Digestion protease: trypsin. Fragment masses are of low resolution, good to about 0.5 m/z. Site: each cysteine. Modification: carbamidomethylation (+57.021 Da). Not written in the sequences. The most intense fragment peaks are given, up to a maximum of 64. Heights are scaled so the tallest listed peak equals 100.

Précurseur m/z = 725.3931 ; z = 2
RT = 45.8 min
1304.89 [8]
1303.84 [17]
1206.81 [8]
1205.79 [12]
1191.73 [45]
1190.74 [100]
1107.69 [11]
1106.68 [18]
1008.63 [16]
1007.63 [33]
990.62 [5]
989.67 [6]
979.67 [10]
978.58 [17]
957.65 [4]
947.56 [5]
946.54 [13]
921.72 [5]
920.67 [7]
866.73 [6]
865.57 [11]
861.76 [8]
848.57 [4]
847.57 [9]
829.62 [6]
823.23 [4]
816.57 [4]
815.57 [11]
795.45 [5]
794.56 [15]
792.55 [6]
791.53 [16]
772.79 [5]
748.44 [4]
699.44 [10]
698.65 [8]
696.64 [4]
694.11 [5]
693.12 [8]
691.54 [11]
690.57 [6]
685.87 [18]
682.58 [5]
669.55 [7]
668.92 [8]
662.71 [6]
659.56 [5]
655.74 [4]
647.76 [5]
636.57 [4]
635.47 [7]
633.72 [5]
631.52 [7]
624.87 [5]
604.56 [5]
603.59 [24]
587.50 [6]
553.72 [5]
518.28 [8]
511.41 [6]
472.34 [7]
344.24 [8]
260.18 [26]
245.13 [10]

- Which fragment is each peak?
  245.13  b2
260.18  y2
344.24  b3
472.34  y4
603.59  y10^2+
631.52  a6
635.47  y5
659.56  b6
668.92  y11^2+
791.53  y6
792.55  y6 13C
815.57  b7
816.57  b7 13C
920.67  y7
921.72  y7 13C
978.58  b8
979.67  b8 13C
989.67  y8-18
1007.63  y8
1008.63  y8 13C
1106.68  y9
1107.69  y9 13C
1190.74  b10
1191.73  b10 13C
1205.79  y10
1206.81  y10 13C
1303.84  b11
1304.89  b11 13C

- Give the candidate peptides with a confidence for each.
  LMVVSERYPDLK (near certain)

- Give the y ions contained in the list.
  y2, y4, y5, y6, y7, y8, y9, y10 and y11.

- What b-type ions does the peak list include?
  b2, b3, b6, b7, b8, b10 and b11.